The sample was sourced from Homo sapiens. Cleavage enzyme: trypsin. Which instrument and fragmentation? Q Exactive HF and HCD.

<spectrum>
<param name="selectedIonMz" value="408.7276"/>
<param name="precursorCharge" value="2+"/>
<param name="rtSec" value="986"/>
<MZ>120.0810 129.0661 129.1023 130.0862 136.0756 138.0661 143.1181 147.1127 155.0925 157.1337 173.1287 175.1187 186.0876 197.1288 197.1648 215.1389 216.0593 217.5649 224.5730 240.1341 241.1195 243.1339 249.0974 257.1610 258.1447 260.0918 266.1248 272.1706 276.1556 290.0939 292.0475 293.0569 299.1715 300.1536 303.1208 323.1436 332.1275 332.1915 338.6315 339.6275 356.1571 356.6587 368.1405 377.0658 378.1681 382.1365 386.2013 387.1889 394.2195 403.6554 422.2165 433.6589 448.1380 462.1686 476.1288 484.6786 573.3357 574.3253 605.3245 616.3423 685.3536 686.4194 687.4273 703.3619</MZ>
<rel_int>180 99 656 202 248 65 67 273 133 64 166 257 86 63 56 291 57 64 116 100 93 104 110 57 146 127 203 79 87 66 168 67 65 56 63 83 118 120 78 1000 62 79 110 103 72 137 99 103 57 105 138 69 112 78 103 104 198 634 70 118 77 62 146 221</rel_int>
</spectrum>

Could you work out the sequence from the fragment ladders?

The precursor at m/z 408.7276, charge 2+, has a neutral mass of 815.441 Da.

From a start of water plus a proton (19.018), the y ions read from the C-terminal end:
y1 147.1127: +128.0949 = K
y2 276.1556: +129.0429 = E
y? 574.3253: +298.1697 = a stretch that the mass alone does not identify
y? 703.3619: +129.0366 = E
From the last y ion to the whole peptide (MH+): 113.09 = L/I

From the N-terminus, the b series, with one proton (1.007) as its origin:
b2 243.1339: +242.1266 = possibly E + L/I, or K + N (order not shown)
b3 300.1536: +57.0197 = G

Given the precursor mass, the b ion at 300.1536 and the y ion at 276.1556 break bonds that are 241.15 apart: possibly L/I + Q (order not shown)

Sequence with mass gaps: LEG[gap 241.15]EK. Leu and Ile weigh the same, so both are written L.

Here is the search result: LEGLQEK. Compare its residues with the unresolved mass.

- LQ: calculated 241.143, observed 241.15
The whole peptide comes to 815.439 Da, against 815.441 measured.

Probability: 95%
Ions assigned: 129.1023 [y1-H2O], 130.0862 [y1-NH3], 147.1127 [y1], 215.1389 [a2], 243.1339 [b2], 258.1447 [y2-H2O], 276.1556 [y2], 299.1715 [internal-GLQ], 300.1536 [b3], 386.2013 [y3-H2O], 387.1889 [y3-NH3], 574.3253 [y5], 685.3536 [y6-H2O], 703.3619 [y6]